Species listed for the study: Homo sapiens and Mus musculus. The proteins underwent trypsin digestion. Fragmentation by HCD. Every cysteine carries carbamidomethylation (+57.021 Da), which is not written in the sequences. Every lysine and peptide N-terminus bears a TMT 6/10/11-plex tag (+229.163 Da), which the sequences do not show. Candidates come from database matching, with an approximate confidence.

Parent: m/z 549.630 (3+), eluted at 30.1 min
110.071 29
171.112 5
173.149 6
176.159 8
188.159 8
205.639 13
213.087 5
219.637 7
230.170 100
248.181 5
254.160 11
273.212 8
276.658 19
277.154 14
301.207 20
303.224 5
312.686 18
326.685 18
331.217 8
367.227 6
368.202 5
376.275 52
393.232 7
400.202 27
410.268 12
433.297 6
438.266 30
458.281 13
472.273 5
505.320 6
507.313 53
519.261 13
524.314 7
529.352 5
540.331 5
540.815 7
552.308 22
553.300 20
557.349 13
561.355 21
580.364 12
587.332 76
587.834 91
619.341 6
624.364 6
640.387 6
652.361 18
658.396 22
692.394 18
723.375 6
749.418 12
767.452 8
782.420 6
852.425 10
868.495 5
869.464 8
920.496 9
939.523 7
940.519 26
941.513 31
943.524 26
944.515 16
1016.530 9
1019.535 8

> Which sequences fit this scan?
VEVTHCGQMK
Match probability: 0.99

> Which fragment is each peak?
y1: 376.28
y2: 507.31
y2^2+: 254.16
y4: 692.39
y5: 852.43
b2: 458.28
b3: 557.35
b4: 658.40
b4-H2O: 640.39
a3: 529.35
imm. H: 110.07
cleaved tag: 230.17